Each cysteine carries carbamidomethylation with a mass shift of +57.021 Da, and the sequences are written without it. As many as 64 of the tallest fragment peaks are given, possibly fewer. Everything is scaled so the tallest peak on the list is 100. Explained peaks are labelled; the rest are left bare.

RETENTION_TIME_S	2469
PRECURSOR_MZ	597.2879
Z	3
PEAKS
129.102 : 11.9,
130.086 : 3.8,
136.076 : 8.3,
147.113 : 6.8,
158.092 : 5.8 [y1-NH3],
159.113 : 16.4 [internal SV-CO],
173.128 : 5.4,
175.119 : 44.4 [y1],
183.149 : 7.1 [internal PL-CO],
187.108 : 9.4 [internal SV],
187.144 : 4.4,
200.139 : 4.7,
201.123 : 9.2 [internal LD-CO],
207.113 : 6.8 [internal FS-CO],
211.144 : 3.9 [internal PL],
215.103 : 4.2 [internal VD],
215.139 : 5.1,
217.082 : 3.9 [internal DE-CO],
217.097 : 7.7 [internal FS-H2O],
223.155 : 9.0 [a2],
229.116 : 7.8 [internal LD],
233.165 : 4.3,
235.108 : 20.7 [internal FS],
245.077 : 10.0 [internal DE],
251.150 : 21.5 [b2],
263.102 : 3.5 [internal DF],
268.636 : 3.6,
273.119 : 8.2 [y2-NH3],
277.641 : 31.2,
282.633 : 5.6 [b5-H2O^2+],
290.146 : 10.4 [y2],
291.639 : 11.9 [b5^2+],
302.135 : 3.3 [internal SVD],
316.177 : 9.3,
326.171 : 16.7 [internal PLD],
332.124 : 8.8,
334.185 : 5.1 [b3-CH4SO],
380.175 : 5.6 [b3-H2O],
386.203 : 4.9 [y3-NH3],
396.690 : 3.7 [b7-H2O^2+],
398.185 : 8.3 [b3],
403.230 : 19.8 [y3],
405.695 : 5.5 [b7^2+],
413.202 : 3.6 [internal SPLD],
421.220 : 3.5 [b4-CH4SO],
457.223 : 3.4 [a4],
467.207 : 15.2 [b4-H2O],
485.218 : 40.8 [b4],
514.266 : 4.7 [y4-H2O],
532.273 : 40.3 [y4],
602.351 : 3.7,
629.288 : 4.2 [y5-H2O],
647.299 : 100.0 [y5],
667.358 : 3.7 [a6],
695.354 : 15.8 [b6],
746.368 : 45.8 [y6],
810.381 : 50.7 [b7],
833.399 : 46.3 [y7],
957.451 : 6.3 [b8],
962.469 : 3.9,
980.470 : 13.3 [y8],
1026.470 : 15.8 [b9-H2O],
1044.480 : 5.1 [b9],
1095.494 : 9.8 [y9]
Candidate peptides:
1) HLM(ox)SPLDFSVDELDR, 99%
Modified residues: oxidation on M3
Elemental formula: C77H120N20O27S
Error: +3.7 ppm
Share of listed intensity explained: 86%
Bond coverage: 13 of 14
Protein: Aspartate carbamoyltransferase (pyrB, A0AAQ2UB41)
Protein's organism: Roseburia intestinalis
Observed mass: 1788.842 Da
Residues whose order the peaks leave open: H1-L2

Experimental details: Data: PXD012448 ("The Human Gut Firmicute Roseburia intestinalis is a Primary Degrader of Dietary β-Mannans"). This sample is of Roseburia intestinalis L1-82 origin. Digestion: trypsin. The mass spectrometer used was Q Exactive, with HCD as the fragmentation method.